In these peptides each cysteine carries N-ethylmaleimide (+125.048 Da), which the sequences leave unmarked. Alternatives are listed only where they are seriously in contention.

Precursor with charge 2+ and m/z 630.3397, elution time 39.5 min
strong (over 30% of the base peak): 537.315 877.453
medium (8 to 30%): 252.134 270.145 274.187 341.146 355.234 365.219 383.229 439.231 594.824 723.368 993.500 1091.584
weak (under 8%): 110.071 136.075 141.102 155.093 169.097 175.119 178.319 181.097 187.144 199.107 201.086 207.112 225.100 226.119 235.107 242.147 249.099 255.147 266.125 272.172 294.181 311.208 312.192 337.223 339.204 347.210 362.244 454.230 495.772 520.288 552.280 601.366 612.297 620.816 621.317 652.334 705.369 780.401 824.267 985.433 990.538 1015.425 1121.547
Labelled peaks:
- a2, 141.102
- b2, 169.097
- y1, 175.119
- internal PT-H2O, 181.097
- internal PT, 199.107
- internal PQ, 226.119
- a3, 242.147
- b3-H2O, 252.134
- y2-NH3, 255.147
- b3, 270.145
- y2, 272.172
- internal PTL-H2O, 294.181
- internal PTL, 312.192
- internal LPQ, 339.204
- internal PQD, 341.146
- a4, 355.234
- b4-H2O, 365.219
- b4, 383.229
- y8++, 439.231
- internal LPQD, 454.230
- y9++, 495.772
- y5-NH3, 520.288
- y5, 537.315
- y11++, 594.824
- internal PTLPQD, 652.334
- b7, 723.368
- y7, 780.401
- y8, 877.453
- y9, 990.538
- y10, 1091.584
Match: APTLPQDPPAPR
Est. probability: 0.99
Modified residues: none; Chemical formula: C56H90N16O17; Theoretical neutral mass: 1258.6670 Da; Precursor error: -1.7 ppm; Matched intensity: 85%; Bonds covered: 8 of 11; Order taken from the database: Q6-D7, P8-A10

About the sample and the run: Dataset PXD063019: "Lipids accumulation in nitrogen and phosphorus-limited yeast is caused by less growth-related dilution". Species in the dataset: Yarrowia lipolytica and Rhodotorula toruloides. Experimental condition: strain: IFO0880; material: cells; method: label-free data-dependent acquisition, Orbitrap Fusion Lumos. Protein digestion was performed with trypsin. Which fragmentation method? HCD.